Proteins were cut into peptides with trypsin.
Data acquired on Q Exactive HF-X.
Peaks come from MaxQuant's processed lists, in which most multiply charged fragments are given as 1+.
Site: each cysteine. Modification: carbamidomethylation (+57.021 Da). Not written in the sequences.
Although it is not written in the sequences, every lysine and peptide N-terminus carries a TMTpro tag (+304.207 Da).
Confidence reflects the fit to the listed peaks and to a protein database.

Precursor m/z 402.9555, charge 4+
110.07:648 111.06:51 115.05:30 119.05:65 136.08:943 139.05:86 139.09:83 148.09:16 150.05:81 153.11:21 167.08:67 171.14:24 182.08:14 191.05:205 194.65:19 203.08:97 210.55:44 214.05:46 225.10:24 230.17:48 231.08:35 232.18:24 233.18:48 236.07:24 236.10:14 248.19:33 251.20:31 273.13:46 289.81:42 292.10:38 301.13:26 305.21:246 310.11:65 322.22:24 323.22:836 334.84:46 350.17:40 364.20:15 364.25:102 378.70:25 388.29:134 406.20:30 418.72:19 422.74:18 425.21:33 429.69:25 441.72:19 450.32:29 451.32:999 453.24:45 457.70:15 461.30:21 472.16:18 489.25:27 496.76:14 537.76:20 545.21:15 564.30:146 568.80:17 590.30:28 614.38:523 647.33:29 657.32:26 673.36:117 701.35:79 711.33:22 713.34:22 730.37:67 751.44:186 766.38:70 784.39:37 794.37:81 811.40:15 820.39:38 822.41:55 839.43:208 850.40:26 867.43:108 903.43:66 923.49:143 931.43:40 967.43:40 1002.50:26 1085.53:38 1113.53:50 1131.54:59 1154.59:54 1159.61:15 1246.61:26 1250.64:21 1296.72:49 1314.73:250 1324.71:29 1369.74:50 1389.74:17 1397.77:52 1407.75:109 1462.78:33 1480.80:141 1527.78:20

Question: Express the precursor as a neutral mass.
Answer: In daltons, 1607.793, from (m/z − 1.00728) × 4.

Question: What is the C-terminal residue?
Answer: K (lysine).

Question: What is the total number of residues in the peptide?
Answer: Residue count: 8.

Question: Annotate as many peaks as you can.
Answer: y1 +K 451.32 | y2 +Y 614.38 | y3 +H 751.44 | y5 +GD 923.49 | y5-H2O^2 453.24 | y6-H2O^2 496.76 | b5-CH4SO 794.37 | b6-CH4SO 931.43 | int GDH 310.11 | immonium H 110.07 | immonium Y 136.08 | tag ion 305.21

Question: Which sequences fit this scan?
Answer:
#1 M(+15.99)M(+15.99)SGDHYK: 98%

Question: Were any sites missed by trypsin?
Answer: None present.